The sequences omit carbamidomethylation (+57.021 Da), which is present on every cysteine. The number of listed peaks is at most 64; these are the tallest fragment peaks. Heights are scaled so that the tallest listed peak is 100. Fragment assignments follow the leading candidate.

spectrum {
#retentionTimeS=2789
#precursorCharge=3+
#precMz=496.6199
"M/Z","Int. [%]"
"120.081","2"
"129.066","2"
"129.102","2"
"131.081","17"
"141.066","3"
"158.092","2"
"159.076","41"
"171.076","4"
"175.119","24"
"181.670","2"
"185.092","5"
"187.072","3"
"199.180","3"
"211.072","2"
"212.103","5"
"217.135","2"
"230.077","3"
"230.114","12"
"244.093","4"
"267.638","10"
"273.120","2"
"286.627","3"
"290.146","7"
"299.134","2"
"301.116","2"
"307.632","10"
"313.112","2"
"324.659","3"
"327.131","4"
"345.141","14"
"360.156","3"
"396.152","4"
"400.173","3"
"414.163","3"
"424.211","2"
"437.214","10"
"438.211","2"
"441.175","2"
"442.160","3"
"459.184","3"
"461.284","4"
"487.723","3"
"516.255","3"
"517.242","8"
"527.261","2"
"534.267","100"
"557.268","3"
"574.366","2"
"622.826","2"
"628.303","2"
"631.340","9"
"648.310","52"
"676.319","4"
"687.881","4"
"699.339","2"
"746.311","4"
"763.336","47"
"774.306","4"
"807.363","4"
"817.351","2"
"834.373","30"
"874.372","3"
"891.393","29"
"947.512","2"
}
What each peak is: y1 175.119, y8 947.512, y11++ 631.340, y12++ 687.881, y1-NH3 158.092, y11-NH3++ 622.826, a2 199.180
Proposed peptide: LITGRPDNPHLVR (confidence 90%)
Molecular formula: C65H110N22O18 | Theoretical neutral mass: 1486.8368 Da | Share of listed intensity explained: 8% | Precursor neutral mass: 1486.838 Da
Further peaks fit a co-eluting peptide: TGADNPFDR (2+, m/z 496.72): b2 159.076, b3 230.114, y2 290.146, b4 345.141, y3 437.214, b5 459.184, y4 534.267, y5 648.310, y6 763.336, y7 834.373, y8 891.393

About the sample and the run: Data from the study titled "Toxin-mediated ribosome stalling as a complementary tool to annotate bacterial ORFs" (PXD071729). Sample from Mycobacterium tuberculosis H37Rv. The study uses induction of the ribosome-stalling toxin VapC4 in Mycobacterium tuberculosis to find newly synthesized proteins and help annotate open reading frames. A vapC4 expression plasmid was induced (or not) with anhydrotetracycline in a parental strain and a vapBC4 deletion strain, and nascent proteins were labelled and enriched. Digestion was done with trypsin. The measurements were made on Orbitrap Eclipse.